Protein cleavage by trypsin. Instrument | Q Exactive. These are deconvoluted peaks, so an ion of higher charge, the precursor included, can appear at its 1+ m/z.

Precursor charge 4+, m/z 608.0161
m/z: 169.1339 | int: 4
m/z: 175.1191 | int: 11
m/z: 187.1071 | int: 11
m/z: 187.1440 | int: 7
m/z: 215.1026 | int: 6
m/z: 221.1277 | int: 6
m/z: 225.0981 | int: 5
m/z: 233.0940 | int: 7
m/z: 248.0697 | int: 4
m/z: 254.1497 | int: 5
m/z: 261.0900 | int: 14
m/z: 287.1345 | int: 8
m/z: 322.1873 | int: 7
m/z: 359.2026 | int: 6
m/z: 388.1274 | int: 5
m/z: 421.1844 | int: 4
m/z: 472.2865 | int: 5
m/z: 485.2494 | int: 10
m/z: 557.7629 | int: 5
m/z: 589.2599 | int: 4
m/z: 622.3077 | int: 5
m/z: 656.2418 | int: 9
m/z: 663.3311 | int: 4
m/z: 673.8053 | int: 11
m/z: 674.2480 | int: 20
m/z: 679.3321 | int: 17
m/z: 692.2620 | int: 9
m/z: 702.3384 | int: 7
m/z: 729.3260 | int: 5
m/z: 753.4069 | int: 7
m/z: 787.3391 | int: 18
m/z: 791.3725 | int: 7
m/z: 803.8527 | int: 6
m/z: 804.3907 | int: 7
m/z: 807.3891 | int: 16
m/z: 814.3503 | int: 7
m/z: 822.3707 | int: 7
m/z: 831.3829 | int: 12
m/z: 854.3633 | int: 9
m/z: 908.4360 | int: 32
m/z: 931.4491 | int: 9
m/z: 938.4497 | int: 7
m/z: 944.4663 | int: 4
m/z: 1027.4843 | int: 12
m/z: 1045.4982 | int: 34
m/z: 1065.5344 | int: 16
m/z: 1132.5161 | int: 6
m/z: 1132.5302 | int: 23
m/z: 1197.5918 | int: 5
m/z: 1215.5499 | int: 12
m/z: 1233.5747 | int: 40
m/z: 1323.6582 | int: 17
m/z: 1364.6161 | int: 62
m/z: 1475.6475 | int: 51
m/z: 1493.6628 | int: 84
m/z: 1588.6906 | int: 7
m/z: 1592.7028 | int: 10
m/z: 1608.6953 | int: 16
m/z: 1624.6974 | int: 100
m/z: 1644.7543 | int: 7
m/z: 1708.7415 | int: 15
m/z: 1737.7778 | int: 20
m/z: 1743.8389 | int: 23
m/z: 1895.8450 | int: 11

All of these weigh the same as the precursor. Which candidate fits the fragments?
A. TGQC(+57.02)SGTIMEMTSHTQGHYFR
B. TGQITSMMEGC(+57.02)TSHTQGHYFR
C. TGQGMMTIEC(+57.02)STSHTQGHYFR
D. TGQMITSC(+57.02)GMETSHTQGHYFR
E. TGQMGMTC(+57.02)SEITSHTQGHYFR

A, which is TGQC(+57.02)SGTIMEMTSHTQGHYFR.

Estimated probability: 99%
Identified fragments: y1 = 175.1191, internal SH = 225.0981, internal MT = 233.0940, internal C(+57.02)S = 248.0697, internal ME = 261.0900, b3 = 287.1345, y2 = 322.1873, y3 = 485.2494, y9-H2O++ = 557.7629, y4 = 622.3077, y11-H2O++ = 673.8053, b7-H2O = 674.2480, y5 = 679.3321, b7 = 692.2620, b8-H2O = 787.3391, y13-H2O++ = 803.8527, y6 = 807.3891, y7 = 908.4360, y8-H2O = 1027.4843, y8 = 1045.4982, y9 = 1132.5302, y10-H2O = 1215.5499, y10 = 1233.5747, y11 = 1364.6161, y12-H2O = 1475.6475, y12 = 1493.6628, y13 = 1624.6974, y14 = 1737.7778, y16 = 1895.8450